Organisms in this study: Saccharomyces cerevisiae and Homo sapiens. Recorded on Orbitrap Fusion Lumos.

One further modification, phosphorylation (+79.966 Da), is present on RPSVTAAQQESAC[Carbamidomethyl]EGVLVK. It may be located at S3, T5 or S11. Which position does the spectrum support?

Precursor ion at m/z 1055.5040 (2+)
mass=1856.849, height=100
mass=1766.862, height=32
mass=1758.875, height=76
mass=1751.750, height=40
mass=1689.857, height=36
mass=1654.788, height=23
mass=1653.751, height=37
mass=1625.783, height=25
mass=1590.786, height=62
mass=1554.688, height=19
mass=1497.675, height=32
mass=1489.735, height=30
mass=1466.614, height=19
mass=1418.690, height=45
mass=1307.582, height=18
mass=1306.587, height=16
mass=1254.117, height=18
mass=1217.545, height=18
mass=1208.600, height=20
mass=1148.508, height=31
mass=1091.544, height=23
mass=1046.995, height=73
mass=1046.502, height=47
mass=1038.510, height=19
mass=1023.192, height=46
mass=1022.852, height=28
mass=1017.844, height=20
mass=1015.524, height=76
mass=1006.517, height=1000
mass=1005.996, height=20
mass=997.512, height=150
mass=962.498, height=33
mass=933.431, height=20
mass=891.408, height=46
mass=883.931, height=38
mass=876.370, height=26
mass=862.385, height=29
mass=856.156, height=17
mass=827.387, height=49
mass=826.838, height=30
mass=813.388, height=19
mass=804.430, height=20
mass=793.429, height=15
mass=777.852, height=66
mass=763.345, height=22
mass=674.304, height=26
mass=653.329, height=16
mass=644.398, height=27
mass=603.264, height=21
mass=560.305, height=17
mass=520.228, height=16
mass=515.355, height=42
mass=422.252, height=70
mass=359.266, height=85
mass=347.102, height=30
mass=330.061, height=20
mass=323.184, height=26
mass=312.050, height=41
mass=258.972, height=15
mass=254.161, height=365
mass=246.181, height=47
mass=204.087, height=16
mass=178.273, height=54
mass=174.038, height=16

RPS[Phospho]VTAAQQESAC[Carbamidomethyl]EGVLVK, with S3 as the site. Looking at b4 at 520.228, y15 at 1590.786 and y16 at 1689.857, the match is with S3, not with T5. A fit to b8 at 891.408, y13 at 1418.690 and y15 at 1590.786 is obtained with S3 and not with S11.

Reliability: secure
Annotated peaks: 246.181 (y2), 359.266 (y3), 515.355 (y5), 644.398 (y6), 804.430 (y7), 962.498 (y9), 1091.544 (y10), 1418.690 (y13), 1489.735 (y14), 1590.786 (y15), 1689.857 (y16), 1856.849 (y17), 254.161 (b2), 520.228 (b4), 763.345 (b7), 891.408 (b8), 1148.508 (b10), 1306.587 (b12), 1466.614 (b13), 826.838 (b15 2+), 1751.750 (b16), 876.370 (b16 2+), 1758.875 (y17-H3PO4), 323.184 (b3-H3PO4), 422.252 (b4-H3PO4), 603.264 (b5-H2O), 674.304 (b6-H2O), 793.429 (b8-H3PO4), 1217.545 (b11-H2O), 1208.600 (b12-H3PO4), 1497.675 (b14-H3PO4), 1554.688 (b15-H3PO4), 777.852 (b15-H3PO4 2+), 1653.751 (b16-H3PO4), 827.387 (b16-H3PO4 2+), 1766.862 (b17-H3PO4), 883.931 (b17-H3PO4 2+), 1006.517 (precursor-H3PO4 2+), 1046.502 (precursor-H2O 2+), 1046.995 (precursor-NH3 2+), 347.102 (C[Carbamidomethyl]EG internal), 1307.582 (b12 13C)